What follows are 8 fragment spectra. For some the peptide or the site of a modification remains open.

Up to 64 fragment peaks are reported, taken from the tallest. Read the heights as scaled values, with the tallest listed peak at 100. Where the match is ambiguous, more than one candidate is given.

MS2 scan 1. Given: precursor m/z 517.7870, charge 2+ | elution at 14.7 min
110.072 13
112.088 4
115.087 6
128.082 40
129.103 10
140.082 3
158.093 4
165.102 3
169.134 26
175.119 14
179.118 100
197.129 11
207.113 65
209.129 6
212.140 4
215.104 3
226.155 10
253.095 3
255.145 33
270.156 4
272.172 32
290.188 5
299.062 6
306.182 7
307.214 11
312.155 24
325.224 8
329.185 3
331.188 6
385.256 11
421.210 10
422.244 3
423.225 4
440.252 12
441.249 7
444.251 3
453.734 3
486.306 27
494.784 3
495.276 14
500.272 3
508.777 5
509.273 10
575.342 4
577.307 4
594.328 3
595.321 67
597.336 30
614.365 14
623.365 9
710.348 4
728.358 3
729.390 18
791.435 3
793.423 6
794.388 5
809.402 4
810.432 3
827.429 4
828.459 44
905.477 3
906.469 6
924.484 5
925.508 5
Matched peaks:
y1 +R	175.119
y2 +P	272.172
y3 +L	385.256
y4 +T	486.306
y5 +H	623.365
y8 +PAD	906.469
b2 +KP	226.155
y1-NH3	158.093
y2-NH3	255.145
b2-NH3	209.129
precursor-NH3++	509.273
immonium H	110.072
immonium R-NH3	112.088
Peptide matches:
1. KPADHTLPR | favoured, 75%
2. none of these | outside chance, 25%

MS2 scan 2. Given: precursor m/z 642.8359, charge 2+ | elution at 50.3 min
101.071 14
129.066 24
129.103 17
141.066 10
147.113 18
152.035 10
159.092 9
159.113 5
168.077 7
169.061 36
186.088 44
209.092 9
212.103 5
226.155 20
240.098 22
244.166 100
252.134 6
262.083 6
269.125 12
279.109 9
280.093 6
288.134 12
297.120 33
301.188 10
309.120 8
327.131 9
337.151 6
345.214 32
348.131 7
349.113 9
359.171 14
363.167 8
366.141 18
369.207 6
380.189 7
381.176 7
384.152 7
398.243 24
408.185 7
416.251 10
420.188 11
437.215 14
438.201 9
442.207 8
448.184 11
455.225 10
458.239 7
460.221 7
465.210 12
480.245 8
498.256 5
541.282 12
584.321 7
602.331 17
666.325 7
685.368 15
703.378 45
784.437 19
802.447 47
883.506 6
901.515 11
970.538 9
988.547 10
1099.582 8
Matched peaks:
y1 +K	147.113
y2 +P	244.166
y3 +T	345.214
y4 +A	416.251
y5 +W	602.331
y6 +T	703.378
y7 +V	802.447
y8 +V	901.515
y9 +S	988.547
y10 +Q(-nh3)	1099.582
b2 +GQ	186.088
b3 +Q(-nh3)	297.120
b4 +S	384.152
y1-H2O	129.103
y2-H2O	226.155
y4-H2O	398.243
y5-H2O	584.321
y6-H2O	685.368
y7-H2O	784.437
y8-H2O	883.506
y9-H2O	970.538
b2-H2O	168.077
b2-NH3	169.061
b3-H2O	279.109
b3-NH3	280.093
b4-H2O	366.141
b5-H2O	465.210
a3	269.125
int(QQ(-nh3)-CO)	212.103
int(QQ(-nh3))	240.098
int(TW)	288.134
int(QQ(-nh3)S-H2O)	309.120
int(QQ(-nh3)S)	327.131
int(TWA)	359.171
int(VTWA)	458.239
int(TWAT)	460.221
immonium Q	101.071
immonium W	159.092
Peptide matches:
1. GQQ(-nh3)SVVTWATPK | favoured, 65%
2. GQ(-nh3)QSVVTWATPK | outside chance, 10%
3. none of these | outside chance, 25%
The site of the modification is ambiguous.

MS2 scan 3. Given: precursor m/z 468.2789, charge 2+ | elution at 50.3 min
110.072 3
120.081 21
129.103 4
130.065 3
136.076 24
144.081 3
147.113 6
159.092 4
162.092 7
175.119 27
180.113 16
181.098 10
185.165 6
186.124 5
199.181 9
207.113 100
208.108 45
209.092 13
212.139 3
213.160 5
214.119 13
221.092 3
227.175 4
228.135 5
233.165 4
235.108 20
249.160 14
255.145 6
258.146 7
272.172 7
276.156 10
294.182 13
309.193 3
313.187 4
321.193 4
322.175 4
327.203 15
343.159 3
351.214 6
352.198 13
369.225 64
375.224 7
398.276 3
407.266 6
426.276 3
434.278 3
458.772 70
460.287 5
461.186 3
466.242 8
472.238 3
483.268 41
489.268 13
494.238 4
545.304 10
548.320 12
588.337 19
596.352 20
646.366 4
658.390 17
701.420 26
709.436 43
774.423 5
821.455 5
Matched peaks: nothing assigned
Peptide matches: unknown

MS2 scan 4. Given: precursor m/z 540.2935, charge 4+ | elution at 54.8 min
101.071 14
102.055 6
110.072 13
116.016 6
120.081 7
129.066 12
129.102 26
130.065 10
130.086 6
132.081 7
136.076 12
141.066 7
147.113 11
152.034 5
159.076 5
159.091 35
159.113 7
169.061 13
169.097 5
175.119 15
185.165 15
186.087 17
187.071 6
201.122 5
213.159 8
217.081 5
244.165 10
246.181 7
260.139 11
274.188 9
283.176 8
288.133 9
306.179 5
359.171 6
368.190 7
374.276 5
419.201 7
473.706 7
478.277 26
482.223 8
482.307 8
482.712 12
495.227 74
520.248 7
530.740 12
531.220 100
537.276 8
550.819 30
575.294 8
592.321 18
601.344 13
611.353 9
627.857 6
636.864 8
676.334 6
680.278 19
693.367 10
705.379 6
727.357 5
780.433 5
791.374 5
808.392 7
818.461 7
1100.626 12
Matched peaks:
y1 +K	147.113
y2 +V	246.181
y3 +K	374.276
y6 +SED	705.379
y7 +L	818.461
y9 +PK(cam)	1100.626
y9++	550.819
y10++ +T	601.344
y11++ +A	636.864
y13++ +TW	780.433
b2 +GQ	186.087
y1-H2O	129.102
y1-NH3	130.086
y11-H2O++	627.857
b2-NH3	169.061
int(TWA)	359.171
int(PK(cam)LSED)	727.357
immonium Q	101.071
immonium E	102.055
immonium W	159.091
Peptide matches:
1. GQQSVVTWATPK(cam)LSEDKVK | favoured, 75%
2. none of these | outside chance, 25%

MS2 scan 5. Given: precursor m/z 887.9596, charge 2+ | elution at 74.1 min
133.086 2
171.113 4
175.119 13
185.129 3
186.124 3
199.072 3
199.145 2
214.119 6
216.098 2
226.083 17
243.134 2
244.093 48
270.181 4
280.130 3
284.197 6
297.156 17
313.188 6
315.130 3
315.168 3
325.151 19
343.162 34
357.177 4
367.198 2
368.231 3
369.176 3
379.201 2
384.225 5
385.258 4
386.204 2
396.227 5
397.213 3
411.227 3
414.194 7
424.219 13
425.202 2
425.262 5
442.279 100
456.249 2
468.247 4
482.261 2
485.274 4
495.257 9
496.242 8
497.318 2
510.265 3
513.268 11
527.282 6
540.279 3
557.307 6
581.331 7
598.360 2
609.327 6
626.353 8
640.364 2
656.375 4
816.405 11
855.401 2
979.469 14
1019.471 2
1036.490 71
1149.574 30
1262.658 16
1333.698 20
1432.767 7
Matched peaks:
y1 +R	175.119
y3 +PL	385.258
y4 +G	442.279
y5 +D	557.307
y6 +V	656.375
y7 +C(cam)	816.405
y8 +Y	979.469
y9 +G	1036.490
y10 +L	1149.574
y11 +L	1262.658
y12 +A	1333.698
y13 +V	1432.767
b2 +EN	244.093
b3 +V	343.162
b5 +VA	513.268
b6 +L	626.353
y3-NH3	368.231
y5-NH3	540.279
y9-NH3	1019.471
b2-H2O	226.083
b3-H2O	325.151
b4-H2O	424.219
b4-NH3	425.202
b5-H2O	495.257
b5-NH3	496.242
b6-NH3	609.327
a2	216.098
a3	315.168
a5	485.274
a6	598.360
int(VA)	171.113
int(AL)	185.129
int(NV-CO)	186.124
int(VV)	199.145
int(NV)	214.119
int(VVA)	270.181
int(VAL)	284.197
int(NVV)	313.188
int(VDGP)	369.176
int(NVVA)	384.225
Peptide matches:
1. ENVVALLGYC(cam)VDGPLR | secure, 99%
Mods: carbamidomethylation on C10 | Theoretical neutral mass: 1773.9084 Da

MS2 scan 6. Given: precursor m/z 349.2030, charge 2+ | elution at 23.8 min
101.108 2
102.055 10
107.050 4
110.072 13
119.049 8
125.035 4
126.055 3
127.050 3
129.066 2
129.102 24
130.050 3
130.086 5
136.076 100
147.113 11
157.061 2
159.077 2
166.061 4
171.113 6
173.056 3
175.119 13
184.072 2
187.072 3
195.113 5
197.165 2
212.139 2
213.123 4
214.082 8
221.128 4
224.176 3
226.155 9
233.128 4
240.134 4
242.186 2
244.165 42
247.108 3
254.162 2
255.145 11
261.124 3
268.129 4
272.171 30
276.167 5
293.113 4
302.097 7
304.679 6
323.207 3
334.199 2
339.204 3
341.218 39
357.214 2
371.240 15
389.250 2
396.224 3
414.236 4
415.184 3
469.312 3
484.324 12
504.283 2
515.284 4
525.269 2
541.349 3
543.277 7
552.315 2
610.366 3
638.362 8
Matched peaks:
y1 +R	175.119
y2 +P	272.171
y3 +V	371.240
y4 +I	484.324
b2 +S(-h2o)G	127.050
b3 +S	214.082
y2-H2O	254.162
y2-NH3	255.145
y6-H2O	610.366
Peptide matches:
1. S(-h2o)GSIVPR | uncertain, 45%
2. SGS(-h2o)IVPR | uncertain, 45%
The site of the modification is ambiguous.

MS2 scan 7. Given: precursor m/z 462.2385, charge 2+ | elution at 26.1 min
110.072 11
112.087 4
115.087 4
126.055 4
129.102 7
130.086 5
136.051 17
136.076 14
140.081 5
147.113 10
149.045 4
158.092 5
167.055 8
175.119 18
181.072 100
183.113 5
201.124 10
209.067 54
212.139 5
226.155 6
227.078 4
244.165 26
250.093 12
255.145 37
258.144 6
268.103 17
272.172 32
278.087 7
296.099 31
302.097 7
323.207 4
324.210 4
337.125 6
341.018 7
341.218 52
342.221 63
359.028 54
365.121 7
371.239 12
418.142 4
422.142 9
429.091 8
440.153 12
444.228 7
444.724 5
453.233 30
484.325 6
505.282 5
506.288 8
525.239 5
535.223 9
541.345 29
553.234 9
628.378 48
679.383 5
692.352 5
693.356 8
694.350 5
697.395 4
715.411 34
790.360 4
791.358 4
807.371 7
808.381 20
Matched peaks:
y1 +R	175.119
y2 +P	272.172
y3 +V	371.239
y4 +I	484.325
y6 +GS	628.378
b2 +KS(ph)	296.099
b4 +GS	440.153
b5 +I	553.234
y1-NH3	158.092
y7-H3PO4	697.395
b2-H2O	278.087
b3-H3PO4	255.145
b4-H2O	422.142
b5-H2O	535.223
a2	268.103
a5	525.239
precursor-H2O++	453.233
int(GSI)	258.144
immonium R-NH3	112.087
Peptide matches:
1. KS(ph)GSIVPR | uncertain, 50%
2. none of these | uncertain, 50%

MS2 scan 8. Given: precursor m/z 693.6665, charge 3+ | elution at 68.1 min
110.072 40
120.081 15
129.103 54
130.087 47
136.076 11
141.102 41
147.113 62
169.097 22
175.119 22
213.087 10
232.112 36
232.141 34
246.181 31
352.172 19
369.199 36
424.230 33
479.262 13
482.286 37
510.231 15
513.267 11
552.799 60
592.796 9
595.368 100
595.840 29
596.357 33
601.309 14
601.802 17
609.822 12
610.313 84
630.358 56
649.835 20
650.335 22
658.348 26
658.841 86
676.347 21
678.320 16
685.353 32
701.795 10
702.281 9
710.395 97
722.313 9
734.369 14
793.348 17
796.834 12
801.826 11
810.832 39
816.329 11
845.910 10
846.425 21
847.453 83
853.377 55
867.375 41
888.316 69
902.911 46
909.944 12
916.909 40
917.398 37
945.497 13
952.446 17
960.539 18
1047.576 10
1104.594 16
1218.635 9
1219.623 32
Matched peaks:
y1 +K	147.113
y2 +V	246.181
y15++	909.944
b11++	701.795
b13++ +MS	810.832
b14++ +I	867.375
b15++ +V	916.909
y1-H2O	129.103
y1-NH3	130.087
b13-H2O++	801.826
a2	232.112
immonium H	110.072
immonium F	120.081
immonium Y	136.076
Peptide matches:
1. C(cam)VHYDPDFRPDMSIVVK via the M+1 peak | favoured, 80%
2. none of these | outside chance, 20%

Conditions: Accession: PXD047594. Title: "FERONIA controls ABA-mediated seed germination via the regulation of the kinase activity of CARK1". Origin (species): Arabidopsis thaliana. The study asks how the receptor-like kinase FERONIA controls ABA-mediated seed germination through the cytoplasmic kinase CARK1. The single deposited run is an LC-MS/MS analysis of CARK1 protein pulled down by immunoprecipitation, used to map the residues that FER phosphorylates. Sample conditions: material: immunoprecipitated protein; extract: immunoprecipitation, tryptic digest. The proteins underwent trypsin digestion. These are HCD spectra acquired on Q Exactive HF.